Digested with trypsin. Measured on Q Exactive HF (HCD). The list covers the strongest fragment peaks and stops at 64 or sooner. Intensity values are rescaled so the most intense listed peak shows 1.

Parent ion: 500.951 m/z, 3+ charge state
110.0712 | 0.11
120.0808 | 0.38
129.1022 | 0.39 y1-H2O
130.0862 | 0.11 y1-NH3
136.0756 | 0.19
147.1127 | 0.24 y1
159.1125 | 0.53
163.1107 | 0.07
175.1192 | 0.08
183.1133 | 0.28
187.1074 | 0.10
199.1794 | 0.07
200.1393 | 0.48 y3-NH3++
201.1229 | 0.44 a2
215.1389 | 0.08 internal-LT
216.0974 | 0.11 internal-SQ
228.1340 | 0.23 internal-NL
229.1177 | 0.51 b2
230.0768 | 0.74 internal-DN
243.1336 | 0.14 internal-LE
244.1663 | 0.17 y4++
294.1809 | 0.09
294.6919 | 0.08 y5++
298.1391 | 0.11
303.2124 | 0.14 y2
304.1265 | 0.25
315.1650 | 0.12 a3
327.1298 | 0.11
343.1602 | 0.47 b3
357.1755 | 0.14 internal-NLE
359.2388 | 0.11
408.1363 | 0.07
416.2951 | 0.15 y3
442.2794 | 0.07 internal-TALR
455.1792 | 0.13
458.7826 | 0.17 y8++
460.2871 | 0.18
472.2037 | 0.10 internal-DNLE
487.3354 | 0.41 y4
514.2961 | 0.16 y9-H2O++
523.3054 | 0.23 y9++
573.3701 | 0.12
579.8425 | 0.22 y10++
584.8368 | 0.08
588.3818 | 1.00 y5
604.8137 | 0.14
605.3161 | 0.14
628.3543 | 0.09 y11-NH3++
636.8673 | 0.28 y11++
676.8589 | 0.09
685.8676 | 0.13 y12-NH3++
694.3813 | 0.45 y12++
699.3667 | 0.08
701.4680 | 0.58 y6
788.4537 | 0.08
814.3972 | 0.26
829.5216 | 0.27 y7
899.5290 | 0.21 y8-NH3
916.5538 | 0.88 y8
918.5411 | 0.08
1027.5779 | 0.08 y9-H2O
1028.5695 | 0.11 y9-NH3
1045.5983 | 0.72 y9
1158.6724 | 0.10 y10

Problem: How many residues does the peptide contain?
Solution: A total of 13 residues.

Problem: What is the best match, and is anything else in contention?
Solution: IDNLESQLTALRK
Est. probability: 99%

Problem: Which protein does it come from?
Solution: Uncharacterized protein (pdam_00001018, A0A3M6T619, Pocillopora damicornis), residues 936 to 948.

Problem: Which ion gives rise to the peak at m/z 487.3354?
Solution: At m/z 487.3354: y4, corresponding to the last 4 residues (ALRK), charge 1+.

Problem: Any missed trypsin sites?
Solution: The enzyme failed to cut after R12, giving a count of 1.